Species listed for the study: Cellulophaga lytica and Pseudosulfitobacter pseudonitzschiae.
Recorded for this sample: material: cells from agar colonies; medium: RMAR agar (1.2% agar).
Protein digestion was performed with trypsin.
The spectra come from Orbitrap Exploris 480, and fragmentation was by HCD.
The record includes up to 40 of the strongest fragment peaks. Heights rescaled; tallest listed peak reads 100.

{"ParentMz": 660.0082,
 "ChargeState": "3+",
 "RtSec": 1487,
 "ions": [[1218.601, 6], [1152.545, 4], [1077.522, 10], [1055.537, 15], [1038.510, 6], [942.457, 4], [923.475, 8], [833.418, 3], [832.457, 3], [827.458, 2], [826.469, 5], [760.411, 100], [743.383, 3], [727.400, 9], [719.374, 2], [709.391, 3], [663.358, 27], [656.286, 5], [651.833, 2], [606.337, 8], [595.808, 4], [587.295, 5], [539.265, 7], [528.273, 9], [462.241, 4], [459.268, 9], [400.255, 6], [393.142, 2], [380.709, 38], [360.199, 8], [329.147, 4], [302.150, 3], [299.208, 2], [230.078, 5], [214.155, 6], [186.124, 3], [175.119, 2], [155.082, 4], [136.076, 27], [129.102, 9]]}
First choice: LGKTPTEVNDYPGFVANR (confident, 99%)
Modifications: none
Calculated mass: 1976.9956 Da
Precursor error: +3.6 ppm
Share of listed intensity explained: 85%
Bonds covered: 12 of 17
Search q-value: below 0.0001
Source protein: 3-hydroxybutyryl-CoA dehydrogenase (Celly_3277, F0RF77)
Location: 173-190
Organism: Cellulophaga lytica
Residues whose order the peaks leave open: L1-K3, P5-E7, A16-N17
Matched peaks: 136.076 immonium Y, 155.082 PG internal, 175.119 y1, 186.124 GK internal, 230.078 ND internal, 299.208 b3, 302.150 PGF internal, 329.147 VND internal, 360.199 y3, 380.709 y7++, 393.142 NDY internal, 400.255 b4, 459.268 y4, 462.241 y8++, 528.273 b10++, 606.337 y5, 656.286 PTEVND internal, 663.358 y6, 709.391 b7-H2O, 727.400 b7, 743.383 y7-NH3, 760.411 y7, 826.469 b8, 923.475 y8, 1038.510 y9, 1055.537 b10, 1152.545 y10, 1218.601 b11